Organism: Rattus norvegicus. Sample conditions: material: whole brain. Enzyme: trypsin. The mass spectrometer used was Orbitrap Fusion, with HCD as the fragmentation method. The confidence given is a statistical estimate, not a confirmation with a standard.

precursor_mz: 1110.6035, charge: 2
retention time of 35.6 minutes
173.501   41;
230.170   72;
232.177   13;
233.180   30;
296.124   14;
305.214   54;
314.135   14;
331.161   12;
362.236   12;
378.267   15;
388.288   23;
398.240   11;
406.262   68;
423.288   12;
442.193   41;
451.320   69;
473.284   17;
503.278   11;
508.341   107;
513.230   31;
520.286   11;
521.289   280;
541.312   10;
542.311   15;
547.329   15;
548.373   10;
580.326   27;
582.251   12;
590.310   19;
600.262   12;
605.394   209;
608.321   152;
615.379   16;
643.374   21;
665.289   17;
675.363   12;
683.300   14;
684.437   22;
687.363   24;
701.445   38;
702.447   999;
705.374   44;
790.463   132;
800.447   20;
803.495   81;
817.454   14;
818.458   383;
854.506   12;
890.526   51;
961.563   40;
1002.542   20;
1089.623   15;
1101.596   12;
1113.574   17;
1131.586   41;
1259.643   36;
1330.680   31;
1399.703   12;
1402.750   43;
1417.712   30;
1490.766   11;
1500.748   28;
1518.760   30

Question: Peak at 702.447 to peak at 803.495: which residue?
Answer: The residue mass of threonine (T) is 101.048, which matches the gap of 101.048.

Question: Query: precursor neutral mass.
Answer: First m/z − 1.00728, then × 2: 2219.192 Da.

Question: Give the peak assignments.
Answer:
y1 +K(+304.21): 451.32
y2 +G: 508.34
y3 +P: 605.39
y4 +P: 702.45
y5 +T: 803.50
y6 +S: 890.53
y7 +A: 961.56
y8 +Q: 1089.62
y11 +PSE: 1402.75
b1 +(+304.21)-T: 406.26
b2 +D: 521.29
b3 +S: 608.32
b4 +P: 705.37
b5 +L: 818.46
b7 +PS: 1002.54
b8 +E: 1131.59
b9 +Q: 1259.64
b10 +A: 1330.68
b11 +S: 1417.71
b12 +T: 1518.76
y4-H2O: 684.44
b2-H2O: 503.28
b3-H2O: 590.31
b4-H2O: 687.36
b5-H2O: 800.45
b8-H2O: 1113.57
b11-H2O: 1399.70
b12-H2O: 1500.75
a1: 378.27
a3: 580.33
a5: 790.46
a12: 1490.77
prec-H2O^2: 1101.60
int. PSE-H2O: 296.12
int. PSE: 314.14
int. PSEQ: 442.19
int. PSEQA: 513.23
int. PSEQAS: 600.26
cleaved tag: 305.21

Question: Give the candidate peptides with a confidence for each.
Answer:
  (+304.21)-TDSPLPSEQASTPPGK(+304.21) (confidence 0.99)

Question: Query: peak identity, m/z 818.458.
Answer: m/z 818.458 is labelled b5, which refers to the first 5 residues (TDSPL), charge 1+.

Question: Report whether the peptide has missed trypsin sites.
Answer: Missed cleavages: none.

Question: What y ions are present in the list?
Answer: y1, y2, y3, y4, y5, y6, y7, y8 and y11.

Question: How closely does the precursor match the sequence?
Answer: Expected m/z 1110.6038; deviation -0.3 ppm.